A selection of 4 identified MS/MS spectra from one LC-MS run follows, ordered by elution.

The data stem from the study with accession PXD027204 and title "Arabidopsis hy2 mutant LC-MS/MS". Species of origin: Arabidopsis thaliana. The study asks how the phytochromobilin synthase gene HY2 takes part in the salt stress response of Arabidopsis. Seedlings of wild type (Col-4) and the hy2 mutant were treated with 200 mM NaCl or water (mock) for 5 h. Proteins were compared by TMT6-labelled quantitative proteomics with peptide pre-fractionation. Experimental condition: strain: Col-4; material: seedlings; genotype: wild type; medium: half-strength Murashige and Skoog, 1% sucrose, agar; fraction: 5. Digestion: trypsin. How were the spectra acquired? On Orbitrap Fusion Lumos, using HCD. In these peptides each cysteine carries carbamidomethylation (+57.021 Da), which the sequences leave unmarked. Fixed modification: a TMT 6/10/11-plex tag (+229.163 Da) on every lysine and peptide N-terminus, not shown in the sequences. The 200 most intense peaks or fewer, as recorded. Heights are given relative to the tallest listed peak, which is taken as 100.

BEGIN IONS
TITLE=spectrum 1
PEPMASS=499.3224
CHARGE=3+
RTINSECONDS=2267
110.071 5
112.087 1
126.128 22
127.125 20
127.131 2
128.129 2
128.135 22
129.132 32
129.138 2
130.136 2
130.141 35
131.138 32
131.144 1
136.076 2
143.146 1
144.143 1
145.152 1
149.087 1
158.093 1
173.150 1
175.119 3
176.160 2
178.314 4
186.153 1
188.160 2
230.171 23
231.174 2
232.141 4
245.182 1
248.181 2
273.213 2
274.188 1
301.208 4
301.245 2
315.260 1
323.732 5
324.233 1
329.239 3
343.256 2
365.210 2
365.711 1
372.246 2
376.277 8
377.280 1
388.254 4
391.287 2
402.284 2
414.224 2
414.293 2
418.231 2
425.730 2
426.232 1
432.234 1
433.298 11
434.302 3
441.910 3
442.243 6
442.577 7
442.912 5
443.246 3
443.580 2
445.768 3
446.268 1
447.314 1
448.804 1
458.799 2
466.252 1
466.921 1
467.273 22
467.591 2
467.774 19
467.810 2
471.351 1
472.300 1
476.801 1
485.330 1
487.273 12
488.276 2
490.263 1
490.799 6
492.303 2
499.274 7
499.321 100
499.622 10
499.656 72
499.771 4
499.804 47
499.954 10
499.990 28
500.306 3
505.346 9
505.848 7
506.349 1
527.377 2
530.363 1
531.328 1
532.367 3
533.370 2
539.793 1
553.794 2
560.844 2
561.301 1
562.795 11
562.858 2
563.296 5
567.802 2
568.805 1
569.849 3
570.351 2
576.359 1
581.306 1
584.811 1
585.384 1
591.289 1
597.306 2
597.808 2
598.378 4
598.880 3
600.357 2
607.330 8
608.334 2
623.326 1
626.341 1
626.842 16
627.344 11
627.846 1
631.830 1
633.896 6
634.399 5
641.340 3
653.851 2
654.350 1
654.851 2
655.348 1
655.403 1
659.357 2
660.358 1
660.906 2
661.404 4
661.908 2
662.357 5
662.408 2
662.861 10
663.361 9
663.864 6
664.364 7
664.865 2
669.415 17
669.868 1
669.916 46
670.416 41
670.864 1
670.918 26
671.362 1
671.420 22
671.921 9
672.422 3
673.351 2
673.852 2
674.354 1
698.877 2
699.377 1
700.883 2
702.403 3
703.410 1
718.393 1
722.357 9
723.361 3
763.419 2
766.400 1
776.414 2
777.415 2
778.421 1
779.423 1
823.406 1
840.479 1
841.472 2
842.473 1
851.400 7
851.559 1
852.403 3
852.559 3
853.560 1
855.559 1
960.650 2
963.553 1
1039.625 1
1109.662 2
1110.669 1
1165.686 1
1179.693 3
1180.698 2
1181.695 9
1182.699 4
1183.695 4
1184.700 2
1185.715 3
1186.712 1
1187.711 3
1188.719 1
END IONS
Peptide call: AADIYKK, very likely, 90%
Theoretical neutral mass: 1494.9378 Da
Share of listed intensity explained: 38%
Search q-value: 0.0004
Fragment matches:
tag reporter 126.128
tag reporter 127.125
tag reporter 127.131
tag reporter 128.129
tag reporter 128.135
tag reporter 129.132
tag reporter 129.138
tag reporter 130.136
tag reporter 130.141
tag reporter 131.138
tag reporter 131.144
imm Y 136.076
intact tag 230.171
intact tag isotope 231.174
a1 273.213
b1 301.208
b2 372.246
y1 376.277
y1 isotope 377.280
y3²⁺ 448.804
b3 487.273
b3 isotope 488.276
p³⁺ 499.321
p³⁺ isotope 499.656
y4²⁺ 505.346
y4²⁺ isotope 505.848
y4²⁺ 2nd isotope 506.349
b6²⁺ 560.844
y5²⁺ 562.858
y6²⁺ 598.378
y6²⁺ isotope 598.880
b4 600.357
b5 763.419

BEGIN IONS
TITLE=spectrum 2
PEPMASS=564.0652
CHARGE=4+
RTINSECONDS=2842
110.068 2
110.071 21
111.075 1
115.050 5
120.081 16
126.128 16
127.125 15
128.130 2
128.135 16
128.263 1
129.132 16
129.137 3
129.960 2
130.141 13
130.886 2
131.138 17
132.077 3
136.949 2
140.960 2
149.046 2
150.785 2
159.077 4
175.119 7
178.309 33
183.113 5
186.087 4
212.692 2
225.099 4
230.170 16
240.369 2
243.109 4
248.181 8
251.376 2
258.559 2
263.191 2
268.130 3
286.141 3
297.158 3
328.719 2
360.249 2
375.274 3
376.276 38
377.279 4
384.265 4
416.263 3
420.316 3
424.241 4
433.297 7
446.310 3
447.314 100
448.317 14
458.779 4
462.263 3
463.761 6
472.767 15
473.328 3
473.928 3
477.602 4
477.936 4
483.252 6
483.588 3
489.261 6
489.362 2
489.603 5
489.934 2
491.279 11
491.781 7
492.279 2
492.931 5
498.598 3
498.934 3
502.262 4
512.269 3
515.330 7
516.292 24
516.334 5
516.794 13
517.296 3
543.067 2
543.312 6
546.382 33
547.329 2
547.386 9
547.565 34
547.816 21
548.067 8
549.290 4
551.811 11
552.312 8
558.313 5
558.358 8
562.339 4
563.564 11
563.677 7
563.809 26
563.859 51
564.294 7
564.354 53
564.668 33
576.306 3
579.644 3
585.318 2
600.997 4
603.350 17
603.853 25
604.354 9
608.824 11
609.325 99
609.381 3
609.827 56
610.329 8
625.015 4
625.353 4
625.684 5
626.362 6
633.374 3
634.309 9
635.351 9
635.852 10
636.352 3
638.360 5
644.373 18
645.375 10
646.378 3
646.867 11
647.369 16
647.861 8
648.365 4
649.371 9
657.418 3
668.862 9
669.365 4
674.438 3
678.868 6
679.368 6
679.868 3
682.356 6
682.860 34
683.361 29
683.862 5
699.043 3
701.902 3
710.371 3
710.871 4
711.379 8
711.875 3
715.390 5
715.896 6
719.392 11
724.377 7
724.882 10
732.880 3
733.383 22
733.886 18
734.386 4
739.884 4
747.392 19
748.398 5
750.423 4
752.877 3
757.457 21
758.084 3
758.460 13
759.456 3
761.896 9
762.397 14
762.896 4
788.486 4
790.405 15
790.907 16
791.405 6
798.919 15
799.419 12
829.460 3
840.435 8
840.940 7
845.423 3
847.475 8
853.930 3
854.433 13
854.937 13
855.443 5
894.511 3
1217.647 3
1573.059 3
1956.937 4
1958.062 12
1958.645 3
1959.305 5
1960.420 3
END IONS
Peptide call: EKAEDADFTGGQVAK, near certain, 99%
Theoretical neutral mass: 2252.2257 Da
Share of listed intensity explained: 45%
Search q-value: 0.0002
Fragment matches:
internal GG 115.050
imm F 120.081
tag reporter 126.128
tag reporter 127.125
tag reporter 128.130
tag reporter 128.135
tag reporter 129.132
tag reporter 129.137
tag reporter 130.141
tag reporter 131.138
internal TG 159.077
internal GQ 186.087
intact tag 230.170
internal GGQ 243.109
y1 376.276
y1 isotope 377.279
y2 447.314
y2 isotope 448.317
b4²⁺ 458.779
b5²⁺ 516.292
b5²⁺ isotope 516.794
b5²⁺ 2nd isotope 517.296
y3 546.382
y3 isotope 547.386
b6²⁺ 551.811
b6²⁺ isotope 552.312
b7²⁺ 609.325
b7²⁺ isotope 609.827
b7²⁺ 2nd isotope 610.329
y4-NH3 657.418
y4 674.438
b8²⁺ 682.860
b8²⁺ isotope 683.361
b8²⁺ 2nd isotope 683.862
b9-H2O²⁺ 724.377
b9-H2O²⁺ isotope 724.882
b9²⁺ 733.383
b9²⁺ isotope 733.886
b9²⁺ 2nd isotope 734.386
b10²⁺ 761.896
b10²⁺ isotope 762.397
b10²⁺ 2nd isotope 762.896
y6 788.486
b11²⁺ 790.405
b11²⁺ isotope 790.907
b11²⁺ 2nd isotope 791.405
b12-H2O²⁺ 845.423
b12²⁺ 854.433
b12²⁺ isotope 854.937
b12²⁺ 2nd isotope 855.443
b7 1217.647
Probably co-isolated: M[Oxidation]PKPPEDSHLEQIVR, charge 4, m/z 563.31; its peaks: y1 175.119, y4 515.330, y5 644.373, y6 757.457, y7 894.511

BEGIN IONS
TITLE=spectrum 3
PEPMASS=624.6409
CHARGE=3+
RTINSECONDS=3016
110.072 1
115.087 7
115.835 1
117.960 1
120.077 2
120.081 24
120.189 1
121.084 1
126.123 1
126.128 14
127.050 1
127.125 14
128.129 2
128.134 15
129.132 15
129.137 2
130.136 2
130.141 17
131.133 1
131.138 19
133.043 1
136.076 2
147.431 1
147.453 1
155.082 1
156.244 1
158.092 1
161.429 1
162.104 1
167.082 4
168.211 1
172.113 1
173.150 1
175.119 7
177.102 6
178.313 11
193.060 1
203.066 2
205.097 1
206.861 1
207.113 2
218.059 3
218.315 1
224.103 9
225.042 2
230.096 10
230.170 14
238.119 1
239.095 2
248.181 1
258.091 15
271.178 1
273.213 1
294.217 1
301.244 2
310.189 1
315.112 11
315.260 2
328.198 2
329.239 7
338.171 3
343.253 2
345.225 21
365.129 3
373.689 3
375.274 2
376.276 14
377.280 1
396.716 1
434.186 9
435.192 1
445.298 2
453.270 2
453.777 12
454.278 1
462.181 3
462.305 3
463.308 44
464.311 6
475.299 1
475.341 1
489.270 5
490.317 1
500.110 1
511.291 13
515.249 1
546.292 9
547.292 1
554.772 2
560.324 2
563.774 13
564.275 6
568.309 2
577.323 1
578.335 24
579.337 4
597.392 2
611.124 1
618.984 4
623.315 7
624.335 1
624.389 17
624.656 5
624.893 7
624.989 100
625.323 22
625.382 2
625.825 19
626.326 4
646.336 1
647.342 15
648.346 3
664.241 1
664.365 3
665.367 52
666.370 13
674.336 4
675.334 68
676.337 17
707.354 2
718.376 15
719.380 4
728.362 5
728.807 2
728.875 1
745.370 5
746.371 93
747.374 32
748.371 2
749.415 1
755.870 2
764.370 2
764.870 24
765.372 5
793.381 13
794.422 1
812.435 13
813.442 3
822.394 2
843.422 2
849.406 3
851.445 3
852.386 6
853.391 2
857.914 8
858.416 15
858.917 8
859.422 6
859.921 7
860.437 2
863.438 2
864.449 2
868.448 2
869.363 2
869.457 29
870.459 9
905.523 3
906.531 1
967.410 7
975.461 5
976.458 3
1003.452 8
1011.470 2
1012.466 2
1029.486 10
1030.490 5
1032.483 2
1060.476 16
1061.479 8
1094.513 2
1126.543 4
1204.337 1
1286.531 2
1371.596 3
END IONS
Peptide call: VCGEAPCGFSDSK, near certain, 99%
Theoretical neutral mass: 1870.8959 Da
Share of listed intensity explained: 61%
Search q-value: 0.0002
Protein match: Metal tolerance protein 1 (MTP1, Q9ZT63)
Protein positions: 30-42
Fragment matches:
imm F 120.081
imm F isotope 121.084
tag reporter 126.123
tag reporter 126.128
tag reporter 127.125
tag reporter 128.129
tag reporter 128.134
tag reporter 129.132
tag reporter 129.137
tag reporter 130.136
tag reporter 130.141
tag reporter 131.133
tag reporter 131.138
imm C(cam) 133.043
internal GF-CO 177.102
internal SD 203.066
internal GF 205.097
internal CG 218.059
internal PC-CO 230.096
intact tag 230.170
internal PC 258.091
a1 301.244
internal PCG 315.112
b1 329.239
internal CGF 365.129
y1 376.276
y1 isotope 377.280
y2-H2O 445.298
internal PCGF 462.181
y2 463.308
y2 isotope 464.311
b2 489.270
y7²⁺ 515.249
b3 546.292
b3 isotope 547.292
y8-H2O²⁺ 554.772
y3-H2O 560.324
y8²⁺ 563.774
y8²⁺ isotope 564.275
y3 578.335
y3 isotope 579.337
a4 647.342
a4 isotope 648.346
internal PCGFSD 664.241
y4 665.367
y4 isotope 666.370
b4 675.334
b4 isotope 676.337
a5 718.376
a5 isotope 719.380
b5-H2O 728.362
b5 746.371
b5 isotope 747.374
b5 2nd isotope 748.371
y5-H2O 794.422
y5 812.435
y5 isotope 813.442
b6 843.422
y6-H2O 851.445
y6 869.457
y6 isotope 870.459
a7 975.461
a7 isotope 976.458
b7 1003.452
y7-H2O 1011.470
y7-H2O isotope 1012.466
y7 1029.486
y7 isotope 1030.490
a8 1032.483
b8 1060.476
b8 isotope 1061.479
y8 1126.543

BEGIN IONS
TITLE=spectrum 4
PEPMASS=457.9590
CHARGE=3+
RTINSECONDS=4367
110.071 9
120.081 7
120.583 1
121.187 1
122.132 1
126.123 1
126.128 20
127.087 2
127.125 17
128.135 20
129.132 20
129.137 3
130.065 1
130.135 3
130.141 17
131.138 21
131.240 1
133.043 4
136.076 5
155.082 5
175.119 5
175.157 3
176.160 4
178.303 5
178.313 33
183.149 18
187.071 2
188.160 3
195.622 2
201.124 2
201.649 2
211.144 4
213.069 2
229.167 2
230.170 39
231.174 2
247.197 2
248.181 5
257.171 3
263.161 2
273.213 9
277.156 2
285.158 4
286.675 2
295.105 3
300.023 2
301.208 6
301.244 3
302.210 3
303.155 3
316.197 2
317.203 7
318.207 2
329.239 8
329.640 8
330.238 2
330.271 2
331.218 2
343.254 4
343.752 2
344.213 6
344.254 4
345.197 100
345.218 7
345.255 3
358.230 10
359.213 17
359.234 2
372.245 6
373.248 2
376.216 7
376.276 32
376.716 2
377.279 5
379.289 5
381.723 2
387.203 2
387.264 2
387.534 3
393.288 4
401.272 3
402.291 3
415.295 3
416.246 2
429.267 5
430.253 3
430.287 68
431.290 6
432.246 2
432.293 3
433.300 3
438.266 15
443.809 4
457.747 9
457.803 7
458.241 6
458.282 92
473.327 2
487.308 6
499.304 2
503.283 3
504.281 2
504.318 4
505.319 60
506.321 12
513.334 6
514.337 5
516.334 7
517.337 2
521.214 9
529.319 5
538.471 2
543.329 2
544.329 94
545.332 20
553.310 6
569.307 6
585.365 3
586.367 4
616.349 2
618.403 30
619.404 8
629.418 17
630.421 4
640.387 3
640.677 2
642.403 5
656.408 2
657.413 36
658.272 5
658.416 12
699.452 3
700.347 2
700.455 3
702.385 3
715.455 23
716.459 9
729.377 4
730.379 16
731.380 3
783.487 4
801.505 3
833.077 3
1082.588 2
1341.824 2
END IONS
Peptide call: SLNLPIEK, near certain, 99%
Theoretical neutral mass: 1370.8539 Da
Share of listed intensity explained: 51%
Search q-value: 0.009
Fragment matches:
tag reporter 126.123
tag reporter 126.128
tag reporter 127.125
tag reporter 128.135
tag reporter 129.132
tag reporter 129.137
tag reporter 130.135
tag reporter 130.141
tag reporter 131.138
internal LP-CO 183.149
internal LP 211.144
intact tag 230.170
intact tag isotope 231.174
b1 317.203
b1 isotope 318.207
y4²⁺ 358.230
y1 376.276
y1 isotope 377.279
a2 402.291
b2 430.287
b2 isotope 431.290
b2 2nd isotope 432.293
y2-H2O 487.308
y2 505.319
y2 isotope 506.321
a3 516.334
a3 isotope 517.337
b3 544.329
b3 isotope 545.332
y3 618.403
y3 isotope 619.404
a4 629.418
a4 isotope 630.421
b4-NH3 640.387
b4 657.413
b4 isotope 658.416
y4 715.455
y4 isotope 716.459